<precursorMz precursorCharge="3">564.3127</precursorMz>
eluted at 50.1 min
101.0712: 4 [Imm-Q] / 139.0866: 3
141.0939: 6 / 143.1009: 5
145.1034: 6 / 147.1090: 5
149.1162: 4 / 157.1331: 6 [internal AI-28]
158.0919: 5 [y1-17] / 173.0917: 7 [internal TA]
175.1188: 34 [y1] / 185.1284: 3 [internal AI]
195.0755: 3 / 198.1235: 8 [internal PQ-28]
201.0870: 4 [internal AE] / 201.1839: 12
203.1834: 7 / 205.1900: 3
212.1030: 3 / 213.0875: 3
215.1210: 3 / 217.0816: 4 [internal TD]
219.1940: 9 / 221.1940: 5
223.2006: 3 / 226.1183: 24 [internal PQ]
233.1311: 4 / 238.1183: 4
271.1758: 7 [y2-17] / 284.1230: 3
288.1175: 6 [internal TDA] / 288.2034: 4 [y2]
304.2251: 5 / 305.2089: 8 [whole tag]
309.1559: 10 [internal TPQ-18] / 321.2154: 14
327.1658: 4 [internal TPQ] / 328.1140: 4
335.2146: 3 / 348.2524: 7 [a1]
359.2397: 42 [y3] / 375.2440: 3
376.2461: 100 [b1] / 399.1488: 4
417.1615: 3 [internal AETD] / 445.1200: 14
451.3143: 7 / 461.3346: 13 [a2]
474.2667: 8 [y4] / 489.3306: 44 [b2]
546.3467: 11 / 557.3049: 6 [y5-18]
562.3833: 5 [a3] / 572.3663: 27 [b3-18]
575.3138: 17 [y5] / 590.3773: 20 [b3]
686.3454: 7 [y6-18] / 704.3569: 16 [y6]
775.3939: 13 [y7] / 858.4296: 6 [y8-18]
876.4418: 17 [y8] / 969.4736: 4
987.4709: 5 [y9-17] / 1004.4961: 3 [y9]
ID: (itraq8)-ALTPQTAETDAIR, very strong
Modifications: an iTRAQ 8-plex tag on the N-terminus; Explained intensity: 76%; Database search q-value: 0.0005; From protein: EARP and GARP complex-interacting protein 1 (Eipr1, Q5PPK9); Neutral mass: 1689.916 Da

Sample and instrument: The analysed material came from Rattus rattus. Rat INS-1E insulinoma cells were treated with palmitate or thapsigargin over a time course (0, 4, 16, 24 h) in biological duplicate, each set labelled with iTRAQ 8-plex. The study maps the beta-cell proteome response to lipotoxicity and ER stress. Experimental condition: material: INS-1E insulinoma cells; strain: INS-1E. Protease used: trypsin. How were the spectra acquired? On LTQ Orbitrap Velos, using HCD.